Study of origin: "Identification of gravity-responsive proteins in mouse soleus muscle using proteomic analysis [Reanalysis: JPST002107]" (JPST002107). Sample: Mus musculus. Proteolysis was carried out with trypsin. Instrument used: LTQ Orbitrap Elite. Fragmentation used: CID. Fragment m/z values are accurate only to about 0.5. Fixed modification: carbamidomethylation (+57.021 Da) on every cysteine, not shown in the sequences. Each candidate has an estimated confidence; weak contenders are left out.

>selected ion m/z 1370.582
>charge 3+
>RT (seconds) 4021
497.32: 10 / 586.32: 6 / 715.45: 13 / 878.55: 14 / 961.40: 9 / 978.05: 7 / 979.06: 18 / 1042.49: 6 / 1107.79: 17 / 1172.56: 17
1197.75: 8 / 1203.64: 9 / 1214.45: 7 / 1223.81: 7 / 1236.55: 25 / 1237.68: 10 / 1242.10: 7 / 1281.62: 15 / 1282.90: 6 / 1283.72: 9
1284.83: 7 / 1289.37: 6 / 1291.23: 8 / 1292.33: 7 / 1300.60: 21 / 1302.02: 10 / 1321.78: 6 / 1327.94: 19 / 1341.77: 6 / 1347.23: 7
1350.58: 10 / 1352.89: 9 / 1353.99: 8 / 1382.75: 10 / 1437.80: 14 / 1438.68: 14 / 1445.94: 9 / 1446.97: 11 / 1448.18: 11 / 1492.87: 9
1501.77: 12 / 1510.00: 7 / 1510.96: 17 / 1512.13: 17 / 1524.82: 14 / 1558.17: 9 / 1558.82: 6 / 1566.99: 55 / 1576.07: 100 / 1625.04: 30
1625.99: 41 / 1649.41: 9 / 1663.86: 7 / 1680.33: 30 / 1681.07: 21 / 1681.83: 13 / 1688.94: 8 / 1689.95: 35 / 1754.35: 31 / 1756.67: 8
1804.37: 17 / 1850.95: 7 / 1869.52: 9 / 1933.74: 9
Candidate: [Carbamyl]-SDEETEQVEEQYEEEEEAQEEEEVQEEEKPRPK
Conf.: 30%
Lower-ranked matches: something unlisted (prob. 70%)
Assignments: 497.32 is y4, 878.55 is y14^2, 978.05 is y16^2, 1042.49 is y17^2, 1236.55 is y20^2, 1300.60 is y21^2, 1445.94 is y23^2, 1510.96 is y24^2, 1625.04 is y26^2, 1688.94 is y27^2, 961.40 is b8, 1933.74 is b31^2, 1350.58 is y11-H2O, 1501.77 is y24-H2O^2